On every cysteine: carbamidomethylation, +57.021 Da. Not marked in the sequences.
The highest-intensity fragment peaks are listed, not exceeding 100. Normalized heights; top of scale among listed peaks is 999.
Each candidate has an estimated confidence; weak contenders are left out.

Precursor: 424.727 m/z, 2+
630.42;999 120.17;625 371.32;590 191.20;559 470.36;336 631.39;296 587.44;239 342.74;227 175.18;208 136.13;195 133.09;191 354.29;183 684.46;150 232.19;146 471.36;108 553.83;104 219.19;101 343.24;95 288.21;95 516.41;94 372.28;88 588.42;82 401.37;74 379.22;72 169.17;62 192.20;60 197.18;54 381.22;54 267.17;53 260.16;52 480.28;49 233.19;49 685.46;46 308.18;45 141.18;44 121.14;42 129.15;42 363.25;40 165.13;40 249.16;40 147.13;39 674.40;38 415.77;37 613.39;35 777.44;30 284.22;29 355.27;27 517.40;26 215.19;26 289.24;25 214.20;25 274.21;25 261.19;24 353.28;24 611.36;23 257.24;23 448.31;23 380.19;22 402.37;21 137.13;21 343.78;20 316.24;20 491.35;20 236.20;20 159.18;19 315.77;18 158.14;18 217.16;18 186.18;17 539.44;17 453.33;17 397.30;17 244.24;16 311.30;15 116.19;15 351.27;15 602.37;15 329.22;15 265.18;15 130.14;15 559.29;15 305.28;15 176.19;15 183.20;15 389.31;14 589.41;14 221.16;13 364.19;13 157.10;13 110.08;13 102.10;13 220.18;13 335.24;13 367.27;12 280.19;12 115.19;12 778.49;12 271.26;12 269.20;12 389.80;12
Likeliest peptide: AFCVPVR, 0.99
Mods: only the fixed ones
Elemental formula: C38H61N11O9S
Calculated monoisotopic mass: 847.4374 Da
Cleavages seen: 6 of 6
Taxon: Nitrosopumilus maritimus
Order taken from the database: none
Peak identities: imm(F) (120.17) | y1 (175.18) | a2 (191.20) | b2 (219.19) | y2-NH3 (257.24) | y2 (274.21) | y3-H2O (353.28) | y3-NH3 (354.29) | y3-NH3 13C (355.27) | y3 (371.32) | y3 13C (372.28) | b3 (379.22) | b3 13C (380.19) | y4 (470.36) | y4 13C (471.36) | y5-NH3 (613.39) | y5 (630.42) | y5 13C (631.39) | b6 (674.40) | y6 (777.44) | y6 13C (778.49)

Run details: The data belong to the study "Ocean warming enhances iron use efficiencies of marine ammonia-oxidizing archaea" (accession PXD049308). Sample species: Nitrosopumilus maritimus SCM1. Sample details: strain: SCM1; material: whole cells; medium: trace metal clean medium with 1 mM ammonia. Proteins were proteolysed with trypsin. Spectra from Orbitrap Fusion. Fragments were measured at unit resolution, so match them within 0.5 m/z.